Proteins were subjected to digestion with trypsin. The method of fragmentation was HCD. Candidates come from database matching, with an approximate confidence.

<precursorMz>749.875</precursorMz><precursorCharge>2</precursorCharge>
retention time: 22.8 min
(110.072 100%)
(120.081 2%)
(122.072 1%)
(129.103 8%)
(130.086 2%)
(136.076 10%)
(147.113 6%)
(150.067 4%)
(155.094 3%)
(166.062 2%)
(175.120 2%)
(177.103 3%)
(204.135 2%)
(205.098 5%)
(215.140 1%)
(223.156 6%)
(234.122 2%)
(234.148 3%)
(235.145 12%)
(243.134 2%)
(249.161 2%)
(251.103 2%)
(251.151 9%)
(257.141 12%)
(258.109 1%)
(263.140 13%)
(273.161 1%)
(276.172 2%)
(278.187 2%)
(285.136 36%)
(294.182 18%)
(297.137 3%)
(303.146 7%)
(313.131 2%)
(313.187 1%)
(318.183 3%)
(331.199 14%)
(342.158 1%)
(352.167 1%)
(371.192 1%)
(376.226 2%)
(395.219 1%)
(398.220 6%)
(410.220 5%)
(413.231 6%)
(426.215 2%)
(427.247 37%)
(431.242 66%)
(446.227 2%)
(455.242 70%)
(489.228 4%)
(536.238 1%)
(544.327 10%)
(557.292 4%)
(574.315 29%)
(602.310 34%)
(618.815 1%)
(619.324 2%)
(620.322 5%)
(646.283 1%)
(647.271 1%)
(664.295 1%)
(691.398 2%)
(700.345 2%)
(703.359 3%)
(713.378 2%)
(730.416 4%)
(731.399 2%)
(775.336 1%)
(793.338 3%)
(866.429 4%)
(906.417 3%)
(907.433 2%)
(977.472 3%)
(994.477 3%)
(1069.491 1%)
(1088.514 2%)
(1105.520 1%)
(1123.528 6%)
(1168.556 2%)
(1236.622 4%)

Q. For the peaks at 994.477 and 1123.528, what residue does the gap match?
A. The residue matching the gap of 129.051 is glutamate (E), residue mass 129.043.

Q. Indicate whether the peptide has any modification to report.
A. No, there is none to report.

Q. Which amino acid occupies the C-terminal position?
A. K = lysine.

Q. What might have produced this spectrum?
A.
  VYIEQYEKDPSK | confident, 99%

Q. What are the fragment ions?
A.
147.11,y1 +K
234.15,y2 +S
331.20,y3 +P
446.23,y4 +D
574.32,y5 +K
703.36,y6 +E
866.43,y7 +Y
994.48,y8 +Q
1123.53,y9 +E
1236.62,y10 +I
618.82,y10^2
700.35,y11^2 +Y
263.14,b2 +VY
376.23,b3 +I
1168.56,b9
129.10,y1-H2O
130.09,y1-NH3
313.19,y3-H2O
557.29,y5-NH3
977.47,y8-NH3
489.23,y8-NH3^2
1105.52,y9-H2O
907.43,b7-H2O
235.15,a2
371.19,int(IEQ)
536.24,int(YEKD)
136.08,immonium Y